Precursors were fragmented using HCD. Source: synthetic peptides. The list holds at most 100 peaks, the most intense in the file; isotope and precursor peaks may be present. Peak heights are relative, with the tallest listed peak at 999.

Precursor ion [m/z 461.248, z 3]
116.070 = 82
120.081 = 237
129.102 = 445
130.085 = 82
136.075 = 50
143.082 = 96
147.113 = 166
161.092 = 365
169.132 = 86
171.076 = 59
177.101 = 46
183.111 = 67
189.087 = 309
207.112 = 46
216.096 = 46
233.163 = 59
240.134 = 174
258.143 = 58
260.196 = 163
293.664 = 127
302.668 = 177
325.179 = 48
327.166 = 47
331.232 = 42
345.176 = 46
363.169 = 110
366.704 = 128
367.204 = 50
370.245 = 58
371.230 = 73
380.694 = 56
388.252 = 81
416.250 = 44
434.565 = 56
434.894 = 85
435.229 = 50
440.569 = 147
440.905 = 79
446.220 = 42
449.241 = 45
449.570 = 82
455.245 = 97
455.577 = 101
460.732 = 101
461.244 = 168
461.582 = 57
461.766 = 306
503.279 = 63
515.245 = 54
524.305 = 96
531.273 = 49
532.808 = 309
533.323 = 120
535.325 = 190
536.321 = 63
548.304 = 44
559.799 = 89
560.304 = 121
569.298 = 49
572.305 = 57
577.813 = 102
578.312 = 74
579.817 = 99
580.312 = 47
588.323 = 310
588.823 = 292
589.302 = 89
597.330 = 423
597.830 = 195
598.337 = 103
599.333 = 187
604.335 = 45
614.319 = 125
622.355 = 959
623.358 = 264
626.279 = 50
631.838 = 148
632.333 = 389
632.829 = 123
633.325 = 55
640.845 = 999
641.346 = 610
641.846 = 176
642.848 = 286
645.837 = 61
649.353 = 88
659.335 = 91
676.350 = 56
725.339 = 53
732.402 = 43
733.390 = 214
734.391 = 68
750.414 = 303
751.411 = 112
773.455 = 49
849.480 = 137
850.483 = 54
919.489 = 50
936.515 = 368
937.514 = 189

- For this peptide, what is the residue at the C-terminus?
  Lysine (K)

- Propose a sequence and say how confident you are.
  TSEKSVQSFQLK [confident, 99%]

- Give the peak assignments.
  120.081 → imm(F)
129.102 → y1-H2O
130.085 → y1-NH3
147.113 → y1
161.092 → a2
171.076 → b2-H2O
189.087 → b2
216.096 → QS internal
240.134 → EK-H2O internal
258.143 → EK internal
260.196 → y2
327.166 → SEK-H2O internal
345.176 → SEK internal
363.169 → QSF internal
366.704 → y6-H2O(2+)
367.204 → y6-H2O(2+) isotope
370.245 → y3-H2O
371.230 → y3-NH3
380.694 → b7(2+)
388.252 → y3
446.220 → b4
455.245 → precursor-H2O(3+)
455.577 → precursor-NH3(3+)
515.245 → b5-H2O
532.808 → y9(2+)
535.325 → y4
588.323 → y10-H2O(2+)
588.823 → y10-H2O(2+) isotope
597.330 → y10(2+)
597.830 → y10(2+) isotope
598.337 → y10(2+) 2nd isotope
614.319 → b6-H2O
622.355 → y5
623.358 → y5 isotope
631.838 → y11-H2O(2+)
640.845 → y11(2+)
641.346 → y11(2+) isotope
641.846 → y11(2+) 2nd isotope
732.402 → y6-H2O
733.390 → y6-NH3
734.391 → y6-NH3 isotope
750.414 → y6
751.411 → y6 isotope
849.480 → y7
850.483 → y7 isotope
919.489 → y8-NH3
936.515 → y8
937.514 → y8 isotope

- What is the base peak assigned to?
  The ion at m/z 640.845 is y11(2+), corresponding to the last 11 residues (SEKSVQSFQLK), charge 2+.

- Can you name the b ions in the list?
  b2, b4 and b7.

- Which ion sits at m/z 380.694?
  m/z: 380.694 | Ion: b7(2+) | Description: the first 7 residues (TSEKSVQ), charge 2+